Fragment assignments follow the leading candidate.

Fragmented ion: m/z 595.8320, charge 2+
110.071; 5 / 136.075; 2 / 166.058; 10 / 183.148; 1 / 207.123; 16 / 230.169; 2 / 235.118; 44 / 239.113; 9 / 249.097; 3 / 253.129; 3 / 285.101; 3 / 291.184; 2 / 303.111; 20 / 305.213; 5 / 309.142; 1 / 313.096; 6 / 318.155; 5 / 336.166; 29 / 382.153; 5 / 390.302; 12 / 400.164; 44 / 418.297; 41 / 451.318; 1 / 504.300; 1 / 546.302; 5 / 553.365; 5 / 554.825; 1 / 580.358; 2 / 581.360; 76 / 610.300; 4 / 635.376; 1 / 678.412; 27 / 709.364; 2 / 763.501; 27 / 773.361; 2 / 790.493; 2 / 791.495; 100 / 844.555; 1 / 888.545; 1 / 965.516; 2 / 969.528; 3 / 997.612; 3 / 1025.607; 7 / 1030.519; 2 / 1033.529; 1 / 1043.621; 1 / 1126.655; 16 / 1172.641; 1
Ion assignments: 303.111: y2, 400.164: y3, 610.300: y5, 773.361: y6, 418.297: b1, 581.360: b2, 678.412: b3, 791.495: b4, 888.545: b5, 1025.607: b6, 239.113: y2-CH4SO, 285.101: y2-H2O, 336.166: y3-CH4SO, 382.153: y3-H2O, 546.302: y5-CH4SO, 709.364: y6-CH4SO, 504.300: b6-H2O²⁺, 390.302: a1, 553.365: a2, 763.501: a4, 997.612: a6, 207.123: int(PH-CO), 235.118: int(PH), 110.071: imm H, 136.075: imm Y, 305.213: intact tag
Top hit: (+304.21)-IYPLPHM(+15.99)
Posterior probability: 0.95
Elemental formula: C50[13C]7H88N10[15N]2O13S; Monoisotopic mass: 1189.6490 Da; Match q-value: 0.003; From protein: Succinate dehydrogenase [ubiquinone] iron-sulfur subunit, mitochondrial (Sdhb, Q9CQA3); Location: 129-135; Neutral mass: 1189.649 Da; Specificity: one end was not made by the enzyme; Residues the ladder does not order: none

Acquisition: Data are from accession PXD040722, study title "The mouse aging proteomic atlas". The specimen is from Mus musculus. Experimental condition: strain: C57BL/6J; genotype: wild type; mixed in run: ages 6, 15, 24 and 30 months. The digesting enzyme was trypsin. MS/MS acquired on Orbitrap Fusion Lumos.